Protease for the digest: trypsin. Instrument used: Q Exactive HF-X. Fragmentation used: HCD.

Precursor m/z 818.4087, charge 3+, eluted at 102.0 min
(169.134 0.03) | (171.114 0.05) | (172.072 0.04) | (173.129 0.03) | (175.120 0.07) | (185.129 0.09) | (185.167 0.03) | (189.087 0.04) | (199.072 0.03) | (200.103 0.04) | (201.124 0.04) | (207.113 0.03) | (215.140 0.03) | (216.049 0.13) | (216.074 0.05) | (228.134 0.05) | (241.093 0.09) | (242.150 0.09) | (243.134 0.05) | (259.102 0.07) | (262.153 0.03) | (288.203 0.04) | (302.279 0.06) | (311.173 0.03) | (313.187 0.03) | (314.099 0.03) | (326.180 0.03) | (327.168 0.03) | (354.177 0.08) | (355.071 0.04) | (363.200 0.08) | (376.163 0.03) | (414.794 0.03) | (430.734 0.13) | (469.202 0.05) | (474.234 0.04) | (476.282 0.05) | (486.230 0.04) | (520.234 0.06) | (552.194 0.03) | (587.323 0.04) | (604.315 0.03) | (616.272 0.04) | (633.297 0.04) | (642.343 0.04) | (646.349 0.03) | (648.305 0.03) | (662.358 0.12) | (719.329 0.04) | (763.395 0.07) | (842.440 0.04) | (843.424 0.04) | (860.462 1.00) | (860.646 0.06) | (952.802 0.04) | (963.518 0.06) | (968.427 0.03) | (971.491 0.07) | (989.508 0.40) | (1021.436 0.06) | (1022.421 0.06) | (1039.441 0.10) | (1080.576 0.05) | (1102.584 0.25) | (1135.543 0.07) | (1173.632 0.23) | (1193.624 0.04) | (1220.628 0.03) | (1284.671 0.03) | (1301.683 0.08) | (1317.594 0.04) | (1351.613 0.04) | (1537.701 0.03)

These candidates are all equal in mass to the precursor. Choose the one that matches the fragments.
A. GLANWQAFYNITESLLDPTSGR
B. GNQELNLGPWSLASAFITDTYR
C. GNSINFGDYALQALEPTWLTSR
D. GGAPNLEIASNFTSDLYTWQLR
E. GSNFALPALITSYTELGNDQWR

Which one? C, GNSINFGDYALQALEPTWLTSR. Ion matches (b and y): 3 for A, 2 for B, 20 for C, 2 for D and 2 for E.

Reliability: almost certain
Fragment ions: {"175.120": "y(1)", "262.153": "y(2)", "363.200": "y(3)", "476.282": "y(4)", "662.358": "y(5)", "763.395": "y(6)", "860.462": "y(7)", "430.734": "y(7)²⁺", "989.508": "y(8)", "1102.584": "y(9)", "1173.632": "y(10)", "587.323": "y(10)²⁺", "1301.683": "y(11)", "172.072": "b(2)", "259.102": "b(3)", "486.230": "b(5)", "633.297": "b(6)", "968.427": "b(9)", "1039.441": "b(10)", "1351.613": "b(13)", "842.440": "y(7)-H2O", "843.424": "y(7)-NH3", "971.491": "y(8)-H2O", "1284.671": "y(11)-NH3", "642.343": "y(11)-H2O²⁺", "241.093": "b(3)-H2O", "354.177": "b(4)-H2O", "469.202": "b(5)-NH3", "616.272": "b(6)-NH3", "1021.436": "b(10)-H2O", "1022.421": "b(10)-NH3", "173.129": "internal-SI-CO", "185.129": "internal-AL", "189.087": "internal-TS", "200.103": "internal-QA", "201.124": "internal-SI", "215.140": "internal-LT", "228.134": "internal-IN", "242.150": "internal-LQ", "243.134": "internal-LE", "313.187": "internal-ALQ"}